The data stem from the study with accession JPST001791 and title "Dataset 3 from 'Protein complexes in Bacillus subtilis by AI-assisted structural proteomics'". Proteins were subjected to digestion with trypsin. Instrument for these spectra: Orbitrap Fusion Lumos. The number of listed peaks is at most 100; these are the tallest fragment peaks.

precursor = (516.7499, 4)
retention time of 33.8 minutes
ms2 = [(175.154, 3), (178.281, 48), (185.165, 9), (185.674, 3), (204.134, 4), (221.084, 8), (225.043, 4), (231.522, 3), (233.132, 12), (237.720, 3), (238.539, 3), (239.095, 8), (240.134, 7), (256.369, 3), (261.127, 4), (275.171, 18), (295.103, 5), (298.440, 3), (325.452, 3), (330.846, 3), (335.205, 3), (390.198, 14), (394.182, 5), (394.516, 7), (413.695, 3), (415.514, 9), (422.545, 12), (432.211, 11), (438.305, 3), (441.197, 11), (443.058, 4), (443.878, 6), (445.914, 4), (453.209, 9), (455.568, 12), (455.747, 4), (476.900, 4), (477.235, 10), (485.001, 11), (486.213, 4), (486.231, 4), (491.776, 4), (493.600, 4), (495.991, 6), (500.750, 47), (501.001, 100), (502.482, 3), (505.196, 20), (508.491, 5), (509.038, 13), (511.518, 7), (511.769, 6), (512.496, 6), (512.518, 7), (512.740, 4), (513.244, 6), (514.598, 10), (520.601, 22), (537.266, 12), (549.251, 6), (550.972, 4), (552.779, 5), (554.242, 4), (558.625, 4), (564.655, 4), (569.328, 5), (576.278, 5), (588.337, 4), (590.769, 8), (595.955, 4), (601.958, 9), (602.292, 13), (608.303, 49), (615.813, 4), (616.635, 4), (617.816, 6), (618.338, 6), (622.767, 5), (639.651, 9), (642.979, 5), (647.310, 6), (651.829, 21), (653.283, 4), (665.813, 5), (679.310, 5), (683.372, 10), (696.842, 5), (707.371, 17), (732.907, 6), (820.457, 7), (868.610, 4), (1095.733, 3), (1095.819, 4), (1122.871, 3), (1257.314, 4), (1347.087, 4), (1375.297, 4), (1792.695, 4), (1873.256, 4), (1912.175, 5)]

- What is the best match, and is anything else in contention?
  M[Oxidation]LEDEKPTHM[Oxidation]LVAFDAGK
P(correct): 0.99
Lower-ranked matches: nothing close

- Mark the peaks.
  m/z 501.001: precursor-CH4SO++++ iso1
m/z 608.303: y6+
m/z 500.750: precursor-CH4SO++++
m/z 520.601: y14+++
m/z 651.829: y12++
m/z 505.196: b4+
m/z 275.171: y3+
m/z 707.371: y7+
m/z 390.198: y4+
m/z 602.292: y16+++ iso1
m/z 537.266: y5+
m/z 233.132: a2+
m/z 441.197: b4-CH4SO+
m/z 601.958: y16+++
m/z 639.651: y17+++
m/z 453.209: b11+++
m/z 415.514: b10+++
m/z 820.457: y8+
m/z 549.251: b9++
m/z 512.496: precursor-NH3++++
m/z 552.779: y10++
m/z 622.767: b10++
m/z 679.310: b11++
m/z 486.231: b12+++
m/z 261.127: b2+
m/z 204.134: y2+

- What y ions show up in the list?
  y2, y3, y4, y5, y6, y7, y8, y10, y12, y14, y16 and y17.

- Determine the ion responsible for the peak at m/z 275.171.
  The signal at m/z 275.171 is annotated y3+: the last 3 residues (AGK), charge 1+.

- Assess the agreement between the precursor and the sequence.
  The computed m/z is 516.7499; the error is therefore +0.1 ppm.